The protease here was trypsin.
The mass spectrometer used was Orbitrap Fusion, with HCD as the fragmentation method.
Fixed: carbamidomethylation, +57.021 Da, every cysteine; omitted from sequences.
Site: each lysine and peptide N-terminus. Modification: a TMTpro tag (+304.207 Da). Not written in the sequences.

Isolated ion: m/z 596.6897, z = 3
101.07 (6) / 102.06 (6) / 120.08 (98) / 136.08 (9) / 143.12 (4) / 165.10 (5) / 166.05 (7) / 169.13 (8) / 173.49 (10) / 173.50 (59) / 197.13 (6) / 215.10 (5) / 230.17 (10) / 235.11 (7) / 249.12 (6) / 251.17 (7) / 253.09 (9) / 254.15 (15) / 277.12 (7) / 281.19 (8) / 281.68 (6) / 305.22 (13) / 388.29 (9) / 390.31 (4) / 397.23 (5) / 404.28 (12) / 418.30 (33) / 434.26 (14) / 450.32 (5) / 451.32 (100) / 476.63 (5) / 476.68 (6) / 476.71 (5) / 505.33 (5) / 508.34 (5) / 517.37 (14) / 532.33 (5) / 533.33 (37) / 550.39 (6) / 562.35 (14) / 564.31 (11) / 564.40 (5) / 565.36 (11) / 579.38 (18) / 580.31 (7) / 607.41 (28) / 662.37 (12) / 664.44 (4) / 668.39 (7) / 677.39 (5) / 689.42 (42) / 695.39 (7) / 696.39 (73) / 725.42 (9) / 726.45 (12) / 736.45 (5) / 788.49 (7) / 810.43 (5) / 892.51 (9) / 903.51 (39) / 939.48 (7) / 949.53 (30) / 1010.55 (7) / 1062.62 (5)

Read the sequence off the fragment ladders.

The uncharged mass of the precursor at m/z 596.6897 (3+) is 1787.047 Da.

y ions read from the C-terminal end; the starting point is water plus a proton (19.018):
y1 451.32: +432.30 = K(+304.21)
y2 579.38: +128.06 = Q
y3 726.45: +147.07 = F
Step from the final y ion to the whole peptide (MH+): 1061.60 = a gap of unknown composition

Start at 1.007 (a proton) and follow the b series from the N-terminus:
b1 434.26: +433.25 = E with the terminal +304.21
b2 533.33: +99.07 = V
b3 696.39: +163.06 = Y
b5 892.51: +196.12 = a gap that fits P + V (order open)
b6 949.53: +57.02 = G
b7 1062.62: +113.09 = L/I
What is left from the last b ion to MH+ less water: 707.42 = a gap of unknown composition

Putting the steps together: EVY[gap 196.12]GLFQK. This is not a full sequence. L stands for leucine or isoleucine, which have the same mass.

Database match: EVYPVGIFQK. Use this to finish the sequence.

- PV: calculated 196.121, observed 196.12
Total: 1787.048 Da calculated, 1787.047 Da from the precursor.

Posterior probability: 99%
Fragment ions: 101.07 [Q immonium]; 102.06 [E immonium]; 120.08 [F immonium]; 136.08 [Y immonium]; 169.13 [int. PV-CO]; 197.13 [int. PV]; 254.15 [int. PVG]; 281.68 [y2-NH3++]; 305.22 [cleaved tag]; 434.26 [b1]; 451.32 [y1]; 505.33 [a2]; 533.33 [b2]; 562.35 [y2-NH3]; 579.38 [y2]; 668.39 [a3]; 696.39 [b3]; 726.45 [y3]; 892.51 [b5]; 949.53 [b6]; 1062.62 [b7]
Looks chimeric with: LVGDVDFEGVK (3+), giving 517.37 [b2]; 550.39 [y2]; 607.41 [y3]; 689.42 [b4]; 736.45 [y4]; 788.49 [b5]; 903.51 [b6]